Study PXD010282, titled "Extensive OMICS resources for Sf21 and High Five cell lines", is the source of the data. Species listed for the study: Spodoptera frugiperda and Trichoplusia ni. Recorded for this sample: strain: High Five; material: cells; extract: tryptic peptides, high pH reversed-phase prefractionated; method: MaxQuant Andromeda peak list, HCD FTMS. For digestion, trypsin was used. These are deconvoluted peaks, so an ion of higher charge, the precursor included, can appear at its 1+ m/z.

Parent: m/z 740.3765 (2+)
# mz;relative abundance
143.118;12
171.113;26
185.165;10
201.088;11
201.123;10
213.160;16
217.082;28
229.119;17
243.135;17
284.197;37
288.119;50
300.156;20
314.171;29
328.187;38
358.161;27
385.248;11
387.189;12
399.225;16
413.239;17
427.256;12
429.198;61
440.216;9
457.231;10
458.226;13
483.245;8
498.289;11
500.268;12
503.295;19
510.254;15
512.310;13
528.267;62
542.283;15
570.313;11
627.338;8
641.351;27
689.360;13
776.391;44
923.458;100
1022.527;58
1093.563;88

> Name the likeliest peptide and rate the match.
SEAVAVFSADTLNR [confident]

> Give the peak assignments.
internal AV-CO: 143.118
internal AV: 171.113
internal EA: 201.088
b2: 217.082
b3: 288.119
internal EAV: 300.156
b4: 387.189
b5-H2O: 440.216
b5: 458.226
y4: 503.295
y6: 689.360
y7: 776.391
y8: 923.458
y9: 1022.527
y10: 1093.563

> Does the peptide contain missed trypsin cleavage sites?
Missed sites: 0.

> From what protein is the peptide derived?
Staphylococcal nuclease domain-containing protein 1 (LOC113498757, A0A7E5W287, Trichoplusia ni), residues 797 to 810.